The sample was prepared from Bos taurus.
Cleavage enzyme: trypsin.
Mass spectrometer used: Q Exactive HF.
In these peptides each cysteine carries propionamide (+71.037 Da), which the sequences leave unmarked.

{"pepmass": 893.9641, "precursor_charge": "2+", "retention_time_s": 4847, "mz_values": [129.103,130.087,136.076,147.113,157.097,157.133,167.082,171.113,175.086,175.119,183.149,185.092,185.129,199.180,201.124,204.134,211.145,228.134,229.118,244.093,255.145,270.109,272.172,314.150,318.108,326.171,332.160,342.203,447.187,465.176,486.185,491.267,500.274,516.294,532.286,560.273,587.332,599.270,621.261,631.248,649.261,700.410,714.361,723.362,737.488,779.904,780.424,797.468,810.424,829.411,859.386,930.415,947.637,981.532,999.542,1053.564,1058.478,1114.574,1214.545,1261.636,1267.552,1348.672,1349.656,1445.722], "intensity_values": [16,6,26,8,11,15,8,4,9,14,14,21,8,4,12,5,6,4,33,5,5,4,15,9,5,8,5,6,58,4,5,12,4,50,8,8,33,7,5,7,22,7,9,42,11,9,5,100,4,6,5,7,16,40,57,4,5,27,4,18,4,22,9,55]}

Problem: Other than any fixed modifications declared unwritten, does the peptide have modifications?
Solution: Yes, specifically oxidation on W8.

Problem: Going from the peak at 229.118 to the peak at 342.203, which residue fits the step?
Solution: Delta = 113.085; match: leucine or isoleucine (L/I) (residue mass 113.084).

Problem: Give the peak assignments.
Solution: 175.119 [y(1)], 272.172 [y(2)], 516.294 [y(4)], 587.332 [y(5)], 700.410 [y(6)], 797.468 [y(7)], 999.542 [y(8)], 500.274 [y(8)^2], 1114.574 [y(9)], 1261.636 [y(10)], 1348.672 [y(11)], 1445.722 [y(12)], 723.362 [y(12)^2], 779.904 [y(13)^2], 229.118 [b(2)], 342.203 [b(3)], 255.145 [y(2)-NH3], 714.361 [y(12)-H2O^2], 201.124 [a(2)], 157.097 [PS-CO internal], 157.133 [IA-CO internal], 167.082 [PS-H2O internal], 183.149 [IP-CO internal], 185.092 [PS internal], 185.129 [IA internal], 211.145 [IP internal], 314.150 [PSF-H2O internal], 318.108 [DW(+15.99) internal], 326.171 [DIP internal], 332.160 [PSF internal], 447.187 [PSFD internal], 465.176 [FDW(+15.99) internal], 649.261 [PSFDW(+15.99) internal]

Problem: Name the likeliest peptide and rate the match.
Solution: IDIPSFDW(+15.99)PIAPFPR - 90%

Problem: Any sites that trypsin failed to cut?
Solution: No.

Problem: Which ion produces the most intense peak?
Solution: The signal at m/z 797.468 is annotated y(7): the last 7 residues (PIAPFPR), charge 1+.